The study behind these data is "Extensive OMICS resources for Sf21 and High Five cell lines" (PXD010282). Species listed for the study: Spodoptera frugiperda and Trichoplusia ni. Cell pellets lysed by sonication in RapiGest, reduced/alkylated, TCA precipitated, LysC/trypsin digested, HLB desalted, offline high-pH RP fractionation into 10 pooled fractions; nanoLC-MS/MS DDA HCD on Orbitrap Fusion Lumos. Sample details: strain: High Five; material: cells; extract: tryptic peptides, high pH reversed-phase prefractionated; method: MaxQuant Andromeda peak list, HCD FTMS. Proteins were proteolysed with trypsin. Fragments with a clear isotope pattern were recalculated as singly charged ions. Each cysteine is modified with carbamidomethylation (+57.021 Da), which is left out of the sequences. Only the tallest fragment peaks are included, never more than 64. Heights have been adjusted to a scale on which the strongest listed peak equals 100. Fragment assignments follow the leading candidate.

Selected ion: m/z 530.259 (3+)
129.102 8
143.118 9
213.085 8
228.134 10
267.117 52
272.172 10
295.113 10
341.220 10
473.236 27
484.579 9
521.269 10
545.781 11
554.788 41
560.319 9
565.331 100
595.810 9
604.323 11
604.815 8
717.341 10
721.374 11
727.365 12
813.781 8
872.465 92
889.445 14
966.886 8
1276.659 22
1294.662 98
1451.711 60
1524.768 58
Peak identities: 267.12 a2+, 272.17 y2+, 295.11 b2+, 545.78 y9-H2O++, 554.79 y9++, 565.33 y4+, 595.81 y10-NH3++, 604.32 y10++, 721.37 y12++, 1276.66 y11-H2O+, 1294.66 y11+
Best candidate: M[Oxidation]FSVNQSVDHRPR
Conf.: 0.99
Elemental formula: C66H105N23O21S | Calculated mass: 1587.7576 Da | Intensity explained: 50% | Backbone bonds with an ion: 6 of 12 | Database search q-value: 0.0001 | Order taken from the database: N5-D9, H10-R11, P12-R13